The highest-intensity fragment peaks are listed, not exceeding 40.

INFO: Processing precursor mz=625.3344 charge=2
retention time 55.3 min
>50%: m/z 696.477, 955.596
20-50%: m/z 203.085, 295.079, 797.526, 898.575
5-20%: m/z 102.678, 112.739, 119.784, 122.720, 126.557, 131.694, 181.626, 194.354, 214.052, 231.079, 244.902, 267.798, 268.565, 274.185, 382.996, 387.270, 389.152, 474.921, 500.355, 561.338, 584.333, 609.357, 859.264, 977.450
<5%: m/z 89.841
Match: M(+15.99)M(+15.99)GTTPVIIVR (0.99)
Modifications: oxidation on M1 and oxidation on M2
Formula: C53H96N14O16S2
Mass error: -2.2 ppm
Bond coverage: 7 of 10
Measured neutral mass: 1248.654 Da
Order not shown by the fragments: P6-V7, V10-R11
Peaks accounted for: 696.477 y6 | 955.596 y9 | 797.526 y7 | 295.079 b2 | 898.575 y8 | 231.079 b2-CH4SO | 387.270 y3 | 500.355 y4 | 389.152 b4-CH4SO | 274.185 y2

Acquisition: The analysed material came from Arabidopsis thaliana. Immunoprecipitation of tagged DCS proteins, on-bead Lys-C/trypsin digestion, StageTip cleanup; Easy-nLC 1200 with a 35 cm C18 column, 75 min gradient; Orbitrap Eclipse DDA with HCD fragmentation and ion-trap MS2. Sample conditions: genotype: DCS1 overexpression (YFP tag); treatment: immunoprecipitation bait DCS1 (YFP tag). The digestion used trypsin. The technique used to fragment the peptides was HCD.